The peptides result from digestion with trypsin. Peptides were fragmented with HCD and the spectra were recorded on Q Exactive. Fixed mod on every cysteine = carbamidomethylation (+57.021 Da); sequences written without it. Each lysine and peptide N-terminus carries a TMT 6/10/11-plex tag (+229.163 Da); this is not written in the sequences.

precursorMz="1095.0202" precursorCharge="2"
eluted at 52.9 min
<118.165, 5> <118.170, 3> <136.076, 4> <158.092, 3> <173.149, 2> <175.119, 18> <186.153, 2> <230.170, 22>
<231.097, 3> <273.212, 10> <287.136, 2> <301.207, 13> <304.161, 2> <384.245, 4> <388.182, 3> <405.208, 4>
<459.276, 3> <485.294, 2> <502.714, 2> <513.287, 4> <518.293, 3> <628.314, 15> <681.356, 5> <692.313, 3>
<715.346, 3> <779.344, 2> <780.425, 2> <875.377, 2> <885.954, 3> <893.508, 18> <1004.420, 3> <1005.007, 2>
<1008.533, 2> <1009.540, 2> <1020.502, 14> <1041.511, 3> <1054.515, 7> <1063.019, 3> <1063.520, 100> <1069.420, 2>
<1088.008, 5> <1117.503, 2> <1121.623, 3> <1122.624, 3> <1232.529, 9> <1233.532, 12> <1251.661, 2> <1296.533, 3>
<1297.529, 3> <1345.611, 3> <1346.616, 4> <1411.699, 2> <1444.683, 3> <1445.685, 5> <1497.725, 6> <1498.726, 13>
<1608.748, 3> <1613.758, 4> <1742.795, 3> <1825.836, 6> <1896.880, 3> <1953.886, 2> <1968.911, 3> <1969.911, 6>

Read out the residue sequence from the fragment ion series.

Since the precursor at m/z 1095.0202 has charge 2+, its neutral mass is 2188.026 Da.

Here is the y series, read from the C-terminus and starting from water plus a proton (19.018):
y1 175.119: +156.101 = R
y2 304.161: +129.042 = E
y3 405.208: +101.047 = T
y4 518.293: +113.085 = L/I
y5 681.356: +163.063 = Y
y6 780.425: +99.069 = V
y7 893.508: +113.083 = L/I
y8 1008.533: +115.025 = D
y9 1121.623: +113.090 = L/I
y? 1497.725: +376.102 = residues left unassigned
MH+ - last y ion: 691.31 = residues left unassigned

b series, N-terminal residue first, counted from a proton (1.007):
b1 301.207: +300.200 = A with the terminal +229.16
b? 692.313: +391.106 = residues left unassigned
b? 779.344: +87.031 = S
b? 1296.533: +517.189 = residues left unassigned

Between the cleavages of b 779.344 and y 1121.623, by the precursor mass: 289.07 = a gap consistent with C(+57.02) + E

Together the steps give A[391.106 Da]S[289.07 Da]LDLVYLTER, with each open stretch written as its mass. Mass does not tell L from I, so L stands for either.

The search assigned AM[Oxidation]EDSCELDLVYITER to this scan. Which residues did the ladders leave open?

The gap of 391.106 is M[Oxidation]ED, calculated 391.105.
The gap of 289.07 is C[Carbamidomethyl]E, calculated 289.073.
Whole peptide: calculated 2188.023 Da, measured 2188.026.

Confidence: secure
Fragment assignments:
  230.170 whole tag
  175.119 y1
  893.508 y7
  628.314 b4-CH4SO
  301.207 b1
  1233.532 b9-CH4SO isotope
  273.212 a1
  1232.529 b9-CH4SO
  1497.725 y12
  681.356 y5
  384.245 b2-CH4SO
  405.208 y3
  1346.616 b10-CH4SO isotope
  136.076 imm Y
  513.287 b3-CH4SO
  1122.624 y9 isotope
  1297.529 b9 isotope
  1063.019 precursor-CH4SO²⁺
  1345.611 b10-CH4SO
  518.293 y4
  1004.420 b7-CH4SO
  388.182 y3-NH3
  715.346 b5-CH4SO
  1444.683 b11-CH4SO
  692.313 b4
  1296.533 b9
  1121.623 y9
  158.092 y1-NH3
  304.161 y2
  780.425 y6
  1009.540 y8 isotope
  875.377 b6-CH4SO
  1008.533 y8
  287.136 y2-NH3
  1117.503 b8-CH4SO
  779.344 b5